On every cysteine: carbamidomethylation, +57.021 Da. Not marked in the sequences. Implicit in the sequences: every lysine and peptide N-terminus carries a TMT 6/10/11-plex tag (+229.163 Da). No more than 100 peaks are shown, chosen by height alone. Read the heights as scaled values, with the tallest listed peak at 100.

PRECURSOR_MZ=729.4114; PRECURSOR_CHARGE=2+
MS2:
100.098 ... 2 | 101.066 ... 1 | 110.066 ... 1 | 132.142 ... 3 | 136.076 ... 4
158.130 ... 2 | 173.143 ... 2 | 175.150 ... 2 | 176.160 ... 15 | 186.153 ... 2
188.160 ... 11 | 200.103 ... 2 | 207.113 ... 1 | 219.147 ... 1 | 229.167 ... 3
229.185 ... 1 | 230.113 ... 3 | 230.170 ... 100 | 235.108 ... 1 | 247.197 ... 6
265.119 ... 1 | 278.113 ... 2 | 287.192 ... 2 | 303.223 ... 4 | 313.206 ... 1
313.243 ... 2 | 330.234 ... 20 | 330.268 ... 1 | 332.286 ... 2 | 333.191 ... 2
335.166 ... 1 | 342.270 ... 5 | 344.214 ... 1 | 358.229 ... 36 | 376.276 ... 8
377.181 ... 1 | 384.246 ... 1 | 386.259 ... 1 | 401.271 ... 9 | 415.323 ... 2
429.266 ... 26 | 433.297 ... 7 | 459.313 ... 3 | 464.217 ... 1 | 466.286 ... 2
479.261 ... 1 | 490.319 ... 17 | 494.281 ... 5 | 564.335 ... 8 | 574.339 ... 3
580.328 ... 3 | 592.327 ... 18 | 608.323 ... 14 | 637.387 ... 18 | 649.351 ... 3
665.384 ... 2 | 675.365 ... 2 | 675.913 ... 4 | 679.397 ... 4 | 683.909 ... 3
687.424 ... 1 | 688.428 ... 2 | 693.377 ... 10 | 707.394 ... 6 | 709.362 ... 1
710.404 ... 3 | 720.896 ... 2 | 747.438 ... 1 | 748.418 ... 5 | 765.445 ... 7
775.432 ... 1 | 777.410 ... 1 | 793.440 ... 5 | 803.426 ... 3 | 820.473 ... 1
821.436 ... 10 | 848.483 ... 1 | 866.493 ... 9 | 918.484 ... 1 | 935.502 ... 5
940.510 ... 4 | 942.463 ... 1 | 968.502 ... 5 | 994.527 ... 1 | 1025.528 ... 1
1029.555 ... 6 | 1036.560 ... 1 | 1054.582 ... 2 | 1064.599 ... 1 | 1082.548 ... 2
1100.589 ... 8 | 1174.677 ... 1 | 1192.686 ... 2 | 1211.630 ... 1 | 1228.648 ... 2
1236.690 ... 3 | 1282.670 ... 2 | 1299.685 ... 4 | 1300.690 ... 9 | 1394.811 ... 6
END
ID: QAYTQFGGK, very high, 99%
Modifications: only the fixed ones; Formula: C61[13C]8H106N14[15N]2O18; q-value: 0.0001; Source protein: Proteasome subunit alpha type-4 (PSMA4, P25789); Protein positions: 119-127; Measured neutral mass: 1456.808 Da; Order not shown by the fragments: none
Peak identities: 230.170: whole tag; 358.229: b1; 429.266: b2; 330.234: a1; 592.327: b3; 637.387: y4; 490.319: y3; 693.377: b4; 821.436: b5; 866.493: y6; 401.271: a2; 376.276: y1; 564.335: a3; 1100.589: y8; 433.297: y2; 765.445: y5; 1029.555: y7; 968.502: b6; 793.440: a5; 748.418: y5-NH3; 136.076: Imm-Y; 940.510: a6; 803.426: b5-H2O; 230.113: int. TQ; 675.365: b4-H2O; 1082.548: b8; 665.384: a4; 720.896: precursor-NH3++; 377.181: int. TQF; 207.113: int. AY-CO; 1025.528: b7; 235.108: int. AY; 265.119: int. YT; 848.483: y6-H2O; 464.217: int. AYTQ

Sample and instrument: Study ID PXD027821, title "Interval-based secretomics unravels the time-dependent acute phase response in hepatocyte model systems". The sample material stems from Homo sapiens. The sample: material: secretome (cell culture supernatant). Cleavage enzyme: trypsin. Note that the instrument was Q Exactive.